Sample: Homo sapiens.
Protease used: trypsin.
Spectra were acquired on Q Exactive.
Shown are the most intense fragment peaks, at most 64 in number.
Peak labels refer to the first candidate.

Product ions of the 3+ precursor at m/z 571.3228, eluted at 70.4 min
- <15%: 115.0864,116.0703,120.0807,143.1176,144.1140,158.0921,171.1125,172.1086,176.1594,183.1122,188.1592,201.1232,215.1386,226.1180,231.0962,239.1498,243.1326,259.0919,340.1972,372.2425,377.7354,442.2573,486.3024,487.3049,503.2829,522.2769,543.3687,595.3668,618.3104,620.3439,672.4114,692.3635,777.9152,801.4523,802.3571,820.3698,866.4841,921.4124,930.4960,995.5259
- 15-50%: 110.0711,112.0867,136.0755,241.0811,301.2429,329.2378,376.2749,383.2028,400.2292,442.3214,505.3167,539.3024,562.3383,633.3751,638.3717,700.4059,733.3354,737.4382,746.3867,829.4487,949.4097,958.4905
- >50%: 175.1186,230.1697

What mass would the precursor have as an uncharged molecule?
The m/z less the proton mass (1.00728), all multiplied by 3, is 1710.947 Da.

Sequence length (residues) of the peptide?
The peptide has 12 residues.

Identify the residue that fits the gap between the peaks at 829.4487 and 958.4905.
With a residue mass of 129.0426, glutamate (E) matches the gap of 129.0418.

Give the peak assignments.
y1 +R = 175.1186 | y3 +PQ = 400.2292 | y6++ +VVR = 377.7354 | y7++ +E = 442.2573 | y11++ = 692.3635 | b1 +(tmt)-V = 329.2378 | b2 +I = 442.3214 | b4 +EE = 700.4059 | b5 +E = 829.4487 | b6 +E = 958.4905 | y1-NH3 = 158.0921 | y3-NH3 = 383.2028 | y4-NH3 = 539.3024 | y5-NH3 = 638.3717 | y6-NH3 = 737.4382 | y7-NH3 = 866.4841 | y8-NH3 = 995.5259 | a1 = 301.2429 | a3 = 543.3687 | a4 = 672.4114 | a5 = 801.4523 | a6 = 930.4960 | int IE-CO = 215.1386 | int PQ = 226.1180 | int EE-CO = 231.0962 | int EE-H2O = 241.0811 | int IE = 243.1326 | int EE = 259.0919 | immonium R-NH3 = 112.0867 | cleaved tag = 230.1697

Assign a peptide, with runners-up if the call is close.
(tmt)-VIEEEEVVRPQR 0.99

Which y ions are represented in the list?
y1, y3, y6, y7 and y11.